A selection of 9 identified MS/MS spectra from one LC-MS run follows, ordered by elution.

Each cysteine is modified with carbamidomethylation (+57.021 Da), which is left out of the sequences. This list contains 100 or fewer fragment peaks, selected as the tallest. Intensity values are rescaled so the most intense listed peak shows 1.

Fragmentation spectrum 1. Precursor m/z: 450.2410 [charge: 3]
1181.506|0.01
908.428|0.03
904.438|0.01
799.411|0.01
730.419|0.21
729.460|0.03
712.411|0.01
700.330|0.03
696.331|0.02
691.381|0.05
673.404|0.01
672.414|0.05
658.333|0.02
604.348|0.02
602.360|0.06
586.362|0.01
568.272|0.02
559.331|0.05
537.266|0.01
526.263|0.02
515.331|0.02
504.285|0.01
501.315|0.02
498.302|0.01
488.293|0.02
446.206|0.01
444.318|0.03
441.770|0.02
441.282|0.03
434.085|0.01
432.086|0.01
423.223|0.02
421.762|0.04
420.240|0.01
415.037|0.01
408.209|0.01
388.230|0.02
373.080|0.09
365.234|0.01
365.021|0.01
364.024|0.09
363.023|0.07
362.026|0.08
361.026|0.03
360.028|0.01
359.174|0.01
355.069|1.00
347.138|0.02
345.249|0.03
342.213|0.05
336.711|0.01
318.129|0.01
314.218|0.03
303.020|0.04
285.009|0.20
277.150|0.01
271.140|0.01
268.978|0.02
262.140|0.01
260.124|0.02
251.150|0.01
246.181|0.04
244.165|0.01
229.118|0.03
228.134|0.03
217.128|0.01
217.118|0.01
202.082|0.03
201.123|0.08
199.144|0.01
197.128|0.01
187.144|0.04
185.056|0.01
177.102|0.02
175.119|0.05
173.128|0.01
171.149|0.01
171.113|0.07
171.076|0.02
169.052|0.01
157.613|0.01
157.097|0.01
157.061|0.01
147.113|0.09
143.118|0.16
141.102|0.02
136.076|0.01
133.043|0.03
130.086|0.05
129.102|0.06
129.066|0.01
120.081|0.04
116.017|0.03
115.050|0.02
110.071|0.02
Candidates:
1. K[GG]VVGCSCVVVK, probability 0.90
Bond coverage: 9 of 10 | Observed mass: 1347.701 Da | Residues the ladder does not order: K1-V2
Assignments: 147.11 is y1; 246.18 is y2; 345.25 is y3; 173.13 is y3++; 444.32 is y4; 604.35 is y5; 691.38 is y6; 908.43 is y8; 342.21 is b2; 441.28 is b3; 498.30 is b4; 658.33 is b5; 129.10 is y1-H2O; 130.09 is y1-NH3; 446.21 is y8-NH3++; 314.22 is a2; 133.04 is imm(C(cam))
Another precursor seems to contribute: AVGATIVNR/2 at m/z 450.77, with 171.11 is b2; 175.12 is y1; 228.13 is b3; 388.23 is y3; 501.32 is y4; 602.36 is y5; 730.42 is y7

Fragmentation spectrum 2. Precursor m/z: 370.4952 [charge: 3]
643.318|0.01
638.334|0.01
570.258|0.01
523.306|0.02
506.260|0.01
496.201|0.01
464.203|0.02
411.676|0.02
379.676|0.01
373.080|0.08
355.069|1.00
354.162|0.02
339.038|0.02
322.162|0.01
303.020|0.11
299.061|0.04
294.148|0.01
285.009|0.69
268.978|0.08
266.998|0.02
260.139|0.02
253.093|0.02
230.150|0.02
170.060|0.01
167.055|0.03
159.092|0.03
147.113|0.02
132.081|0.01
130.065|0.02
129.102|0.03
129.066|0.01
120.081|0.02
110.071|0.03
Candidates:
1. TWDHFEM[Oxidation]K, probability 0.90
Bond coverage: 5 of 7 | Observed mass: 1108.464 Da | Residues the ladder does not order: T1-W2, F5-E6
Assignments: 147.11 is y1; 294.15 is y2; 570.26 is y4; 354.16 is y5++; 411.68 is y6++; 129.10 is y1-H2O; 230.15 is y2-CH4SO; 506.26 is y4-CH4SO; 643.32 is y5-CH4SO; 322.16 is y5-CH4SO++; 379.68 is y6-CH4SO++; 496.20 is y7-NH3++; 260.14 is a2; 110.07 is imm(H); 120.08 is imm(F); 159.09 is imm(W)

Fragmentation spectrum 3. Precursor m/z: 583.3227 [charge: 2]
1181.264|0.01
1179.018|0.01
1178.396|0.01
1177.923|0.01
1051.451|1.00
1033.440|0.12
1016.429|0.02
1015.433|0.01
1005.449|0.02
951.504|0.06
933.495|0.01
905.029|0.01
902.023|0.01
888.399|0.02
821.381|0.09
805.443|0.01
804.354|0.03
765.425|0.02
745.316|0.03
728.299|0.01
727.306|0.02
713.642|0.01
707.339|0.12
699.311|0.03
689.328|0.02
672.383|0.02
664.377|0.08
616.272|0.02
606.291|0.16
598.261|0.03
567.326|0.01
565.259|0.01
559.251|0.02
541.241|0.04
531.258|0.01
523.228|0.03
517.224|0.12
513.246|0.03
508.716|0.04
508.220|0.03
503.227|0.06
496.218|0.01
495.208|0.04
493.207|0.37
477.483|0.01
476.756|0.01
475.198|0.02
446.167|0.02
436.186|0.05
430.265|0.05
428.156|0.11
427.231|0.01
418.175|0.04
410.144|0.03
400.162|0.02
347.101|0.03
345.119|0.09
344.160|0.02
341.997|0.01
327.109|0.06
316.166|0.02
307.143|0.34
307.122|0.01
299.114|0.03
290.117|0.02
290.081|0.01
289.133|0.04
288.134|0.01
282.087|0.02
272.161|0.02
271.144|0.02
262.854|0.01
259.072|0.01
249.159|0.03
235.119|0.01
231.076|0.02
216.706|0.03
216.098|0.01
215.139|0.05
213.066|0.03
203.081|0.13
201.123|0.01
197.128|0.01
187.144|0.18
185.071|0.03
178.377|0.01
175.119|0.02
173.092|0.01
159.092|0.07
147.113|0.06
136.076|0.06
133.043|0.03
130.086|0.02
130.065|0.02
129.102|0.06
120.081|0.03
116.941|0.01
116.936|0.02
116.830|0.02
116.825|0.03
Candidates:
1. TLWTPHPVSK, probability 0.90
Bond coverage: 6 of 9 | Observed mass: 1164.631 Da | Residues the ladder does not order: T1-L2, P7-S9
Assignments: 147.11 is y1; 430.27 is y4; 567.33 is y5; 664.38 is y6; 765.43 is y7; 951.50 is y8; 215.14 is b2; 129.10 is y1-H2O; 130.09 is y1-NH3; 933.50 is y8-H2O; 197.13 is b2-H2O; 187.14 is a2; 159.09 is imm(W)

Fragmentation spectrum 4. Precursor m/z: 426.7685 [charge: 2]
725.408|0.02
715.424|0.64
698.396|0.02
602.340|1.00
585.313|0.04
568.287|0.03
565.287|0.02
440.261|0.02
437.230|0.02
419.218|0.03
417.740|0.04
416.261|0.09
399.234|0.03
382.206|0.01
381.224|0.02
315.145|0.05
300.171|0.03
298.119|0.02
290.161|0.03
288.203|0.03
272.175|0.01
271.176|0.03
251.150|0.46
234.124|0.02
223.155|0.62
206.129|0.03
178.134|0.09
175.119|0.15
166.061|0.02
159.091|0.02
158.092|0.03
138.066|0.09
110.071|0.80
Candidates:
1. SVILPAPR, probability 0.90
Bond coverage: 3 of 7 | Observed mass: 851.522 Da | Residues the ladder does not order: S1-L4, P5-A6
Assignments: 175.12 is y1; 272.18 is y2; 440.26 is y4; 158.09 is y1-NH3

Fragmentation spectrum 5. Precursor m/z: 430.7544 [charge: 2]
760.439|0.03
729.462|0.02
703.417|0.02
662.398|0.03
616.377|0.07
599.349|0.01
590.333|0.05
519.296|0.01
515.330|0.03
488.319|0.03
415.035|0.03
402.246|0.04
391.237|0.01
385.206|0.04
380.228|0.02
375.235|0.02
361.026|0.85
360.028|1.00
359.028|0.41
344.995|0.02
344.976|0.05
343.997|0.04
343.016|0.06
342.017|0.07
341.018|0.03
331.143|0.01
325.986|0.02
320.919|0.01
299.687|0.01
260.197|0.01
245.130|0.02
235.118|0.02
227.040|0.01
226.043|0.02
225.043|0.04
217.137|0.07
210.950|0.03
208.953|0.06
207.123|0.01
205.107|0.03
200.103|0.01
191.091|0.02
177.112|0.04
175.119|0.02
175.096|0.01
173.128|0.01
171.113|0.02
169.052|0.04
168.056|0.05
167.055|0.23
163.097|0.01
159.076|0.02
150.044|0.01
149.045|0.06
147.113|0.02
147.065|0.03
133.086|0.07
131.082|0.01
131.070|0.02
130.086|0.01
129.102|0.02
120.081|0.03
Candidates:
1. TPFLAVGR, probability 0.85
2. none of these, probability 0.15
Bond coverage: 5 of 7 | Observed mass: 859.494 Da | Residues the ladder does not order: A5-G7
Assignments: 175.12 is y1; 402.25 is y4; 515.33 is y5; 662.40 is y6; 380.23 is y7++; 171.11 is a2; 120.08 is imm(F)
Another precursor seems to contribute: MLQLTVR/2 at m/z 430.75, with 245.13 is b2; 375.24 is y3; 488.32 is y4; 616.38 is y5; 729.46 is y6

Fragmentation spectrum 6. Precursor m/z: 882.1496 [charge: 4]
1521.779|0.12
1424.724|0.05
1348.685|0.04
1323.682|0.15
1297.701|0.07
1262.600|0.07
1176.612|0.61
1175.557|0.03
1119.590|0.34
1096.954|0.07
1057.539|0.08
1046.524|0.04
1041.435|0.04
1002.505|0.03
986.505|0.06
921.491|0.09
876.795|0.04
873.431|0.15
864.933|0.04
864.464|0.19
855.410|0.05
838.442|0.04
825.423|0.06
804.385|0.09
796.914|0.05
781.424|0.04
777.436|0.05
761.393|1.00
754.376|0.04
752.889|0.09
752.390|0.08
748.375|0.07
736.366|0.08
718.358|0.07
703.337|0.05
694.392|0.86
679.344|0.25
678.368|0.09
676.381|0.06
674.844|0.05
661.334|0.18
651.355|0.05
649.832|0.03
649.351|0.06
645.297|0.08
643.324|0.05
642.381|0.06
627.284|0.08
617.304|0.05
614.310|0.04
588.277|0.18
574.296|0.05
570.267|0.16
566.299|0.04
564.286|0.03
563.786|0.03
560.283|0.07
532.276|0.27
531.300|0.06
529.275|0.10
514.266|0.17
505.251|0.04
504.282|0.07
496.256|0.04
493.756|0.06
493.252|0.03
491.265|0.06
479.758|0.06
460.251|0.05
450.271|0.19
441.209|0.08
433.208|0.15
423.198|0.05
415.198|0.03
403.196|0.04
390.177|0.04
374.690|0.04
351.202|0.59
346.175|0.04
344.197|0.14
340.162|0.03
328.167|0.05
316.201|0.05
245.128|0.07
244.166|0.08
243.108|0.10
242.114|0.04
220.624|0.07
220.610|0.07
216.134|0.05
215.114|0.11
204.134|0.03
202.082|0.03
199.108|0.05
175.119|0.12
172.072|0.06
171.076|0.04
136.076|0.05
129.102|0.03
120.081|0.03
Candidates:
1. SNFRPPSSIASTAQNNDDETMSEK[GG]TENGLDR, probability 0.90
Bond coverage: 13 of 30 | Observed mass: 3524.569 Da | Residues the ladder does not order: S1-N2, F3-R4, P5-I9, S11-Q14, N15-M21, G28-D30
Assignments: 175.12 is y1; 460.25 is y4; 574.30 is y5; 703.34 is y6; 804.39 is y7; 1046.52 is y8; 1175.56 is y9; 1262.60 is y10; 1041.44 is y17++; 202.08 is b2; 505.25 is b4; 986.51 is b9; 493.76 is b9++; 1057.54 is b10; 529.28 is b10++; 1096.95 is y18-NH3++; 855.41 is b8-H2O; 563.79 is b11-H2O++; 614.31 is b12-H2O++; 649.83 is b13-H2O++; 120.08 is imm(F); 564.29 is b11-H2O++ 13C

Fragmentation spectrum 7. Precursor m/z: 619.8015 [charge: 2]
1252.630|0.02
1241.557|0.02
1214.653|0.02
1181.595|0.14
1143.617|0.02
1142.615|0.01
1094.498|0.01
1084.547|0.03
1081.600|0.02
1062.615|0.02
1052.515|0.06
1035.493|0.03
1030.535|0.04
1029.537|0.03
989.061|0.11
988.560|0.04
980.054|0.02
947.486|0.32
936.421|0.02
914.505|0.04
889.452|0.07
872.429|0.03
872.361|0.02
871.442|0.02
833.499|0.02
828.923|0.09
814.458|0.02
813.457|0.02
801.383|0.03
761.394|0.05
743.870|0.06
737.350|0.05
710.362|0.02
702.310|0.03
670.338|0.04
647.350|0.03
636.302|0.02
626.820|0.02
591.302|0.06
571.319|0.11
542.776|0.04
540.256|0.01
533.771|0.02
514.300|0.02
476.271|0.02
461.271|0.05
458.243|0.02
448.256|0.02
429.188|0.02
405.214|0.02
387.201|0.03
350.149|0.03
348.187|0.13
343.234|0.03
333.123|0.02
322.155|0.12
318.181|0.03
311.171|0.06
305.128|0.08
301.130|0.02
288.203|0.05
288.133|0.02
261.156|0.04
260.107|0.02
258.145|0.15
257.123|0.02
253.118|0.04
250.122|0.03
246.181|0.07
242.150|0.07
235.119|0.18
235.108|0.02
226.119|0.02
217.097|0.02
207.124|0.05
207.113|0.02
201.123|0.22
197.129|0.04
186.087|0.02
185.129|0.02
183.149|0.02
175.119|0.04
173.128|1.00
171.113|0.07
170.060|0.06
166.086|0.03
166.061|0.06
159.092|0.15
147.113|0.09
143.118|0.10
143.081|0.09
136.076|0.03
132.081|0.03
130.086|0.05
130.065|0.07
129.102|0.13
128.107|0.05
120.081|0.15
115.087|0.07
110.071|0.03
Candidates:
1. WYQNWISNK, probability 0.99
Bond coverage: 8 of 8 | Observed mass: 1237.588 Da | Residues the ladder does not order: none
Assignments: 147.11 is y1; 261.16 is y2; 348.19 is y3; 461.27 is y4; 647.35 is y5; 761.39 is y6; 889.45 is y7; 1052.52 is y8; 350.15 is b2; 129.10 is y1-H2O; 130.09 is y1-NH3; 871.44 is y7-H2O; 872.43 is y7-NH3; 1035.49 is y8-NH3; 322.16 is a2; 136.08 is imm(Y); 159.09 is imm(W)
Another precursor seems to contribute: TVGLFSAPHPITCTEVK/3 at m/z 619.66, with 201.12 is b2; 246.18 is y2; 258.15 is b3; 476.27 is y4; 636.30 is y5; 737.35 is y6; 947.49 is y8; 1084.55 is y9; 1181.60 is y10; 1252.63 is y11

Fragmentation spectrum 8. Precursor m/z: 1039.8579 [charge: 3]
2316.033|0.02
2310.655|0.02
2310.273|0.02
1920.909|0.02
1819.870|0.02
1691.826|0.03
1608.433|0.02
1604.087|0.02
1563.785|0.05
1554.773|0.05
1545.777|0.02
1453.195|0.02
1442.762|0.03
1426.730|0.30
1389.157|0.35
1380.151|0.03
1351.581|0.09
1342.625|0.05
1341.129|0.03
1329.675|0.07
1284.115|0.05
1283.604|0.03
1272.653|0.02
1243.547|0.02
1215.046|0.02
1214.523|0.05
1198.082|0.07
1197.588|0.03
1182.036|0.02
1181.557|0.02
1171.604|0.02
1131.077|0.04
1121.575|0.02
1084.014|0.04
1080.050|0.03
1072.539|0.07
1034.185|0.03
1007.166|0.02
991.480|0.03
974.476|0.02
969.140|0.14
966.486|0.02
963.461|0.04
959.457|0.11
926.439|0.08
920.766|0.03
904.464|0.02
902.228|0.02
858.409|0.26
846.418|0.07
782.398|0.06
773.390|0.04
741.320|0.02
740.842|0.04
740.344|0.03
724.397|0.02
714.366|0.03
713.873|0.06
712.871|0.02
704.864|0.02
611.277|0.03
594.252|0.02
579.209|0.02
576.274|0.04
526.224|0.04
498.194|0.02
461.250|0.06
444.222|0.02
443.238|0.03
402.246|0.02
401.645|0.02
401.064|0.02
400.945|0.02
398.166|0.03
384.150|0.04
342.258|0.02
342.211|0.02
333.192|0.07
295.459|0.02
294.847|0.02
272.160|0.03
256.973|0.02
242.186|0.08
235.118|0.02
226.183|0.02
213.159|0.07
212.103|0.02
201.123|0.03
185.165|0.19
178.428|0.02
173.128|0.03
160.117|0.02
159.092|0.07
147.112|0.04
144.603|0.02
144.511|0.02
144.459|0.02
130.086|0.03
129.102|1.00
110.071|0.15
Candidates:
1. VIKPNGDNIWCSAVHPGTVITPGQDQWK, probability 0.99
Bond coverage: 17 of 27 | Observed mass: 3116.552 Da | Residues the ladder does not order: V1-I2, P4-N5, G6-D7, N8-I9, W10-V14, P22-Q24
Assignments: 147.11 is y1; 333.19 is y2; 461.25 is y3; 576.27 is y4; 858.41 is y7; 959.46 is y8; 1072.54 is y9; 1171.60 is y10; 1272.65 is y11; 1329.68 is y12; 1426.73 is y13; 713.87 is y13++; 1563.79 is y14; 782.40 is y14++; 1084.01 is y19++; 1197.59 is y21++; 1283.60 is y23++; 1389.16 is y25++; 926.44 is y25+++; 1453.20 is y26++; 969.14 is y26+++; 213.16 is b2; 724.40 is b7; 1554.77 is b14; 1691.83 is b15; 846.42 is b15++; 1080.05 is b20++; 129.10 is y1-H2O; 130.09 is y1-NH3; 443.24 is y3-H2O; 444.22 is y3-NH3; 704.86 is y13-H2O++; 1545.78 is y14-H2O; 773.39 is y14-H2O++; 1380.15 is y25-H2O++; 1121.58 is b21-H2O++; 185.17 is a2; 1034.19 is precursor-NH3+++; 173.13 is int. TV-CO; 201.12 is int. TV; 212.10 is int. PN; 235.12 is int. HP; 242.19 is int. IK; 384.15 is int. PNGD; 398.17 is int. PGQD; 498.19 is int. PNGDN; 526.22 is int. PGQDQ; 611.28 is int. PNGDNI; 110.07 is imm(H); 159.09 is imm(W); 1198.08 is y21++ 13C; 1284.12 is y23++ 13C

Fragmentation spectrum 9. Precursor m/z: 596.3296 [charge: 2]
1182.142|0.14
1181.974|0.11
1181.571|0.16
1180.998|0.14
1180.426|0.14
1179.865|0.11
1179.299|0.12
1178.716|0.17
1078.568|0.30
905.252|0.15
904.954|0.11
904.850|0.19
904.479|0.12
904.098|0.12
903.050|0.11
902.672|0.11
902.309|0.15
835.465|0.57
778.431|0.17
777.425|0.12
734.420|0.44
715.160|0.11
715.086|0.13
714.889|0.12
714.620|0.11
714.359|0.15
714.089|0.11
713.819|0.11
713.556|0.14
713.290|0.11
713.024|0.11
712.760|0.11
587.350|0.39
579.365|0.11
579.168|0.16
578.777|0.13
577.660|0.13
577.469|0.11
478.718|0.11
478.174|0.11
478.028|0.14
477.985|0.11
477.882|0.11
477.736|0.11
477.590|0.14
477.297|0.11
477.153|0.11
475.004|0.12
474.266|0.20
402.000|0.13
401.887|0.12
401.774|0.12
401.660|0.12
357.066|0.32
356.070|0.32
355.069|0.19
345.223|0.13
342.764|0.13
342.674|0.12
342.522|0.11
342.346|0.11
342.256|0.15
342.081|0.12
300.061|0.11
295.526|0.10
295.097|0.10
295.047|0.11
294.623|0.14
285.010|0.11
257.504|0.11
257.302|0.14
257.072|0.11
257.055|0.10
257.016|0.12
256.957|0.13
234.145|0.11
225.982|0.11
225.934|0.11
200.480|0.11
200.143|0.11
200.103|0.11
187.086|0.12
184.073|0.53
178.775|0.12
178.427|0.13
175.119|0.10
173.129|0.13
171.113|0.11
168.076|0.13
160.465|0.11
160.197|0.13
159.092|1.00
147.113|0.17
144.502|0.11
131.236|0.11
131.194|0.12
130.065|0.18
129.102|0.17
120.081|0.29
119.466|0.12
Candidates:
1. IGWTFIEIGR, probability 0.99
Bond coverage: 8 of 9 | Observed mass: 1190.645 Da | Residues the ladder does not order: I8-G9
Assignments: 175.12 is y1; 345.22 is y3; 474.27 is y4; 587.35 is y5; 734.42 is y6; 835.47 is y7; 1078.57 is y9; 171.11 is b2; 120.08 is imm(F); 159.09 is imm(W)

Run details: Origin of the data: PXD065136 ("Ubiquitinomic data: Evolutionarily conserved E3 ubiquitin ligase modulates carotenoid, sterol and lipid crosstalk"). Sample organism: Phaffia rhodozyma. Conditions of this sample: strain: CBS 6938; material: cells; time: 12 h culture; extract: K-ε-GG ubiquitin remnant peptide enrichment. Proteins were subjected to digestion with trypsin. Acquisition details: instrument Q Exactive HF-X, fragmentation HCD.